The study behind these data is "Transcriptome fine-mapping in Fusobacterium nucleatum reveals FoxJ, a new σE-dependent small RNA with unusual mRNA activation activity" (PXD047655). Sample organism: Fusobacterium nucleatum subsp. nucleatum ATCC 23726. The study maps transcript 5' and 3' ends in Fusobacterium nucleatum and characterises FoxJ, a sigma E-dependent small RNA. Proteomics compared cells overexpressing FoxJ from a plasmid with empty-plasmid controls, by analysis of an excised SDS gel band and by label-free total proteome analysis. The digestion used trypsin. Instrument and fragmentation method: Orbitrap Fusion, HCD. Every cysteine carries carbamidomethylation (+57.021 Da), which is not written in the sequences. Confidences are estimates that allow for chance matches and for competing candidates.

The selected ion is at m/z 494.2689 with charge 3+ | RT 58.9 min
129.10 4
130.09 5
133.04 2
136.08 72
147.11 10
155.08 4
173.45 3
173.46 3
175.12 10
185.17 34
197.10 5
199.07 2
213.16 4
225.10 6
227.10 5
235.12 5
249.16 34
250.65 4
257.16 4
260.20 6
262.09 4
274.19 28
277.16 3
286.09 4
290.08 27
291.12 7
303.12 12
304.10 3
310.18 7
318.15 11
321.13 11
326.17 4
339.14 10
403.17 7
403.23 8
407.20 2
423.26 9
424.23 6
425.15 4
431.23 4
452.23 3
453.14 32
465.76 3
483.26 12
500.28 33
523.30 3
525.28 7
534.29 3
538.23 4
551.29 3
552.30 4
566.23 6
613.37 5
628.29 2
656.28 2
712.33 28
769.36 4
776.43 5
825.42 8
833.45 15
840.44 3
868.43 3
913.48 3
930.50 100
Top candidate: VINSHPGYIPEVR, probability 99%
PTMs: none
Elemental formula: C67H105N19O19
Backbone bonds with an ion: 10 of 12
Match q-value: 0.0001
Source protein: phosphoribosylglycinamide formyltransferase 1 (purN, D5RFG8)
Residues: 106-118
Observed mass: 1479.785 Da
Order not fixed by the main ion series: V1-I2, N3-S4
Identified fragments:
930.50	y_8
136.08	Imm-Y
185.17	a_2
500.28	y_4
274.19	y_2
833.45	y_7
483.26	y_4-NH3
321.13	NSH-H2O internal
318.15	PGY internal
175.12	y_1
339.14	NSH internal
403.23	y_3
310.18	b_3-NH3
525.28	y_9-H2O++
225.10	SH internal
227.10	PE internal
197.10	SH-CO internal
235.12	HP internal
613.37	y_5
776.43	y_6
155.08	PG internal
250.65	y_4++
326.17	PEV internal
257.16	y_2-NH3
213.16	b_2
431.23	PGYI internal
868.43	b_8
465.76	y_8++
523.30	a_5
840.44	a_8
551.29	b_5
534.29	y_9++
913.48	y_8-NH3
452.23	INSH internal
Looks chimeric with: YICEYIK (2+, m/z 494.74): y_1 147.11, y_2 260.20, b_2 277.16, y_3 423.26, y_4 552.30, b_4 566.23, y_5 712.33, y_6 825.42